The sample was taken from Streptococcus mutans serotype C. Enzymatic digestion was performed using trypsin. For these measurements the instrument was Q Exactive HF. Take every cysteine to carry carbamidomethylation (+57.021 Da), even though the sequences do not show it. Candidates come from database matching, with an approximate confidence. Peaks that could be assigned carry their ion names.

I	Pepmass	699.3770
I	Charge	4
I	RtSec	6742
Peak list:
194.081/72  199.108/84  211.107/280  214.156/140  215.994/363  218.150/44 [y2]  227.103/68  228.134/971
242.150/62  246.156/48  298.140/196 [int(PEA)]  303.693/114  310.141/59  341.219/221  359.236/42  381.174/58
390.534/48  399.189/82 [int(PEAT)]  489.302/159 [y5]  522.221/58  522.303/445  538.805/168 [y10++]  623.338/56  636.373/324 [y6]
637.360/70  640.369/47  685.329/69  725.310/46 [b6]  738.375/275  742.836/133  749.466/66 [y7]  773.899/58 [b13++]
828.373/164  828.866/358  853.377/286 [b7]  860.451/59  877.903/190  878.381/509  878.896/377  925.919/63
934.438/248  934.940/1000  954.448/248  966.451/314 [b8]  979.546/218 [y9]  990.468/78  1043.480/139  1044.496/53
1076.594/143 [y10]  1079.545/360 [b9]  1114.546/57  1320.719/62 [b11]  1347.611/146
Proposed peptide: DTLHEEQLIKIPEATPTELFASLAK
ID confidence: 99%
Alternative assignments: nothing close
Mods: none
Formula: C126H204N30O41
Monoisotopic mass: 2793.4800 Da
Share of listed intensity explained: 25%
Bonds covered: 12 of 24
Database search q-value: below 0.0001
Protein: Alpha-1,4 glucan phosphorylase (IGS65_001035, A0AAX1K3M9)
Residues: 14-38
Species: Streptococcus mutans
Stretches of unproven order: D1-E6, K10-I11, P12-E13, A14-T15, T17-E18, A21-L23, A24-K25